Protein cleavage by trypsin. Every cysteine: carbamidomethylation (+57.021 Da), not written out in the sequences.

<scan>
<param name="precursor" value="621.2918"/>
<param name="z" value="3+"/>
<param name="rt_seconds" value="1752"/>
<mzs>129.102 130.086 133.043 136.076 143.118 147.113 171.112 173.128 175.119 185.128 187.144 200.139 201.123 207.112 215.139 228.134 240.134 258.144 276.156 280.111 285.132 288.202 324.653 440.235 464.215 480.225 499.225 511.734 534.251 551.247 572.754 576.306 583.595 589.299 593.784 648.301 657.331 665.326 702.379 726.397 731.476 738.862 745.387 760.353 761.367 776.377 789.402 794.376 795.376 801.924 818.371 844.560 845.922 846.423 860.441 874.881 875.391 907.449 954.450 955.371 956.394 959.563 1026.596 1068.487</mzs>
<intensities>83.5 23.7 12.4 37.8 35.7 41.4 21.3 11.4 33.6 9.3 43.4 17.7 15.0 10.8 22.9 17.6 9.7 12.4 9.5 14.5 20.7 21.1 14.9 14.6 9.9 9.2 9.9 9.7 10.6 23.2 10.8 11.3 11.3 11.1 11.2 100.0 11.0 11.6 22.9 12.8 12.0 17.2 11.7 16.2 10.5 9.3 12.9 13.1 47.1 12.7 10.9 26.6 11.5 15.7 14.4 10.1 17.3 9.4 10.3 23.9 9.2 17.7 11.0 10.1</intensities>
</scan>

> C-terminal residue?
The residue is lysine (K).

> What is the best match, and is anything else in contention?
INDHGKEICFPSGMEK
Conf.: near certain

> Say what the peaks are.
y1-H2O at 129.102 | y1-NH3 at 130.086 | immonium C(cam) at 133.043 | y1 at 147.113 | a2 at 200.139 | b2 at 228.134 | y2-H2O at 258.144 | y2 at 276.156 | y6++ at 324.653 | y4 at 464.215 | b4 at 480.225 | b9++ at 534.251 | y5 at 551.247 | y15+++ at 583.595 | y6 at 648.301 | b6 at 665.326 | y13++ at 760.353 | b7-H2O at 776.377 | b7 at 794.376 | y7 at 795.376 | y15++ at 874.881 | y15++ isotope at 875.391 | b8 at 907.449 | y9 at 1068.487